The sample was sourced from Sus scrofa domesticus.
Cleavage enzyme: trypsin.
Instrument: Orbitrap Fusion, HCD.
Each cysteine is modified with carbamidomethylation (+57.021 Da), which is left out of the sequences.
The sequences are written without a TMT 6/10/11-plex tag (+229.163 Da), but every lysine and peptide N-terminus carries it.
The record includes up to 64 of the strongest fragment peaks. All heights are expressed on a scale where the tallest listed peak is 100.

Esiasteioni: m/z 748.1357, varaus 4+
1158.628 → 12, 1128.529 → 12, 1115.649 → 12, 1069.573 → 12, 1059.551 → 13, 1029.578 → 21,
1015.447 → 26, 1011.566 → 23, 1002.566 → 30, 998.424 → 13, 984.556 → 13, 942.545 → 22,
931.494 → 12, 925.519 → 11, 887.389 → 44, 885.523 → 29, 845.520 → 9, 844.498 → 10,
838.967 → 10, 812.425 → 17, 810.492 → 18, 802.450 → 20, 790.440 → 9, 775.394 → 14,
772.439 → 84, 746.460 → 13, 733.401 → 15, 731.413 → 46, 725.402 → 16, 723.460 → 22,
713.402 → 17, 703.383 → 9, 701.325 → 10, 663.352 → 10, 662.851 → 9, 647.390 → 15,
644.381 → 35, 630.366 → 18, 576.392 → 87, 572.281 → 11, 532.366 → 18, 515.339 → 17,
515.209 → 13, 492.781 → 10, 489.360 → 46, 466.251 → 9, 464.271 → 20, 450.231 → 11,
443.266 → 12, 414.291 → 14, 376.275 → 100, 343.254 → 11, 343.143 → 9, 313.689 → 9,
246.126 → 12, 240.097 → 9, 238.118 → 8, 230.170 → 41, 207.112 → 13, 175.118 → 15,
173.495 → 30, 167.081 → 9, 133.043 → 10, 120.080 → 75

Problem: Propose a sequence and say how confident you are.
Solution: LATEQLGSFCLSEPSAGSDSFSLK (99%)

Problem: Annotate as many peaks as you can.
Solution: Imm-F (120.080), Imm-C(cam) (133.043), intact tag (230.170), b1 (343.254), y1 (376.275), b2 (414.291), y2 (489.360), internal PSAGSD (515.209), b3 (515.339), y3 (576.392), b4 (644.381), y11²⁺ (662.851), y11²⁺ M+1 (663.352), y4 (723.460), b5 (772.439), y5 (810.492), b6 (885.523), y6 (925.519), b7 (942.545), b8-H2O (1011.566), b8 (1029.578), y8 (1069.573), b9-H2O (1158.628)
Another precursor seems to contribute: VTEATITGLIQGEEYSFR, charge 3, m/z 748.40; its peaks: y1 (175.118), y4 (572.281), b4 (630.366), y5 (701.325), b5 (731.413), b6 (844.498), y7 (887.389), b8 (1002.566), y8 (1015.447), b9 (1115.649), y9 (1128.529)